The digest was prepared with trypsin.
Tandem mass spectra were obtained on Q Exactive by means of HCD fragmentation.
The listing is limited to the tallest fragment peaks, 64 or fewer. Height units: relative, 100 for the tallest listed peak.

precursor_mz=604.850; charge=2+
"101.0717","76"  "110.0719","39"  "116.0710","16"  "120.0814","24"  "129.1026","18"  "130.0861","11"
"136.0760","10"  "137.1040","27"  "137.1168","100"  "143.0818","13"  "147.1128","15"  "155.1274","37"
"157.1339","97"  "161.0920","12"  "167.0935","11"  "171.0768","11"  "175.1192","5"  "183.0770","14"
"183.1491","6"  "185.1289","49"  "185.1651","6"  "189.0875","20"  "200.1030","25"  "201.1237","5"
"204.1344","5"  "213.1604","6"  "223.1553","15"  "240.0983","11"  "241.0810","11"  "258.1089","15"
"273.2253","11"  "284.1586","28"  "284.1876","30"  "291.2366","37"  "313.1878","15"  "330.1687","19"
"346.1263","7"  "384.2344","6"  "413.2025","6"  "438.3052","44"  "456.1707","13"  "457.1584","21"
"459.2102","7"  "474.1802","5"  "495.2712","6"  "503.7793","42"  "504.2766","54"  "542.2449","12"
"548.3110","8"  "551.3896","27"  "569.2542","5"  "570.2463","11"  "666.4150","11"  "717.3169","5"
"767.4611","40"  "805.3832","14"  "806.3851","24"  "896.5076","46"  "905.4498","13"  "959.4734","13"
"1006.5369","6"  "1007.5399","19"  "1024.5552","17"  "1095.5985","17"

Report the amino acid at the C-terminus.
Lysine, symbol K.

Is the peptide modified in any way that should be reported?
Yes, modified as follows: a heavy SILAC label on K9 and a heavy SILAC label on K10.

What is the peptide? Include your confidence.
LAQETDIFK(+8)K(+8)
Estimated confidence: 0.90

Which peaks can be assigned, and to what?
101.07 (imm. Q); 120.08 (imm. F); 137.12 (y1-H2O); 155.13 (y1); 157.13 (a2); 185.13 (b2); 200.10 (AQ internal); 240.10 (QE-H2O internal); 258.11 (QE internal); 273.23 (y2-H2O); 284.19 (FK(+8) internal); 291.24 (y2); 313.19 (b3); 330.17 (TDI internal); 346.13 (ETD internal); 384.23 (y6++); 438.31 (y3); 459.21 (ETDI internal); 474.18 (QETD internal); 503.78 (y8-H2O++); 504.28 (y8-NH3++); 548.31 (y9++); 551.39 (y4); 666.42 (y5); 767.46 (y6); 896.51 (y7); 1007.54 (y8-NH3); 1095.60 (y9)